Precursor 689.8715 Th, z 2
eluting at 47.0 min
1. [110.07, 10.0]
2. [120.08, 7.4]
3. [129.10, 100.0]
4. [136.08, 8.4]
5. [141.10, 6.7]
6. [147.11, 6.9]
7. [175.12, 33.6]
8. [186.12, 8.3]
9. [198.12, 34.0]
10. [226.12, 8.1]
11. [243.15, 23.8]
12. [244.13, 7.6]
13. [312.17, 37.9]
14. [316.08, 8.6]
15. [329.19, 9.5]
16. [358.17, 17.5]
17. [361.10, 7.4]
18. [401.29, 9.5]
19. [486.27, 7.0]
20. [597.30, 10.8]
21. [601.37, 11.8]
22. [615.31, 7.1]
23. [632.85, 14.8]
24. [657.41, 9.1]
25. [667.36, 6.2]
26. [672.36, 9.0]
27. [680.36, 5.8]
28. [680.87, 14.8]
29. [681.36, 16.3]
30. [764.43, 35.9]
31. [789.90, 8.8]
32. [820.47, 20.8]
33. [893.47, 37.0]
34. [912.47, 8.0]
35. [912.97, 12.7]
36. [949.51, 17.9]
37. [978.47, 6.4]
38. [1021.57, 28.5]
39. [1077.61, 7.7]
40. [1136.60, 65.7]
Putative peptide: (cam)-GKDKEYAEIIR [85%]; else something else [15%]
PTMs: carbamidomethylation on the N-terminus | Elemental formula: C60H99N17O20 | Monoisotopic mass: 1377.7252 Da | Precursor mass error: +2.3 ppm | Intensity explained: 51% | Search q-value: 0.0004 | Taxon: Homo sapiens | Observed mass: 1377.728 Da | Residues whose order the peaks leave open: A7-E8
Fragment assignments:
1. [110.07, 10.0] "?"
2. [120.08, 7.4] "?"
3. [129.10, 100.0] "?"
4. [136.08, 8.4] "Y immonium"
5. [141.10, 6.7] "?"
6. [147.11, 6.9] "?"
7. [175.12, 33.6] "y1"
8. [186.12, 8.3] "?"
9. [198.12, 34.0] "?"
10. [226.12, 8.1] "b2-NH3"
11. [243.15, 23.8] "b2"
12. [244.13, 7.6] "int(KD)"
13. [312.17, 37.9] "?"
14. [316.08, 8.6] "?"
15. [329.19, 9.5] "?"
16. [358.17, 17.5] "b3"
17. [361.10, 7.4] "?"
18. [401.29, 9.5] "y3"
19. [486.27, 7.0] "b4"
20. [597.30, 10.8] "b5-H2O"
21. [601.37, 11.8] "y5"
22. [615.31, 7.1] "b5"
23. [632.85, 14.8] "y10^2"
24. [657.41, 9.1] "?"
25. [667.36, 6.2] "?"
26. [672.36, 9.0] "?"
27. [680.36, 5.8] "?"
28. [680.87, 14.8] "precursor-H2O^2"
29. [681.36, 16.3] "precursor-NH3^2"
30. [764.43, 35.9] "y6"
31. [789.90, 8.8] "?"
32. [820.47, 20.8] "?"
33. [893.47, 37.0] "y7"
34. [912.47, 8.0] "?"
35. [912.97, 12.7] "?"
36. [949.51, 17.9] "?"
37. [978.47, 6.4] "?"
38. [1021.57, 28.5] "y8"
39. [1077.61, 7.7] "?"
40. [1136.60, 65.7] "y9"

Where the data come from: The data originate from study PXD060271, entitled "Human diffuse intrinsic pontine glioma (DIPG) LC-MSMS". The specimen is from Homo sapiens. Conditions of this sample: material: cells; extract: anti-Flag immunoprecipitation. The peptides come from proteins digested with trypsin. Note that the data were acquired on Q Exactive HF with HCD fragmentation.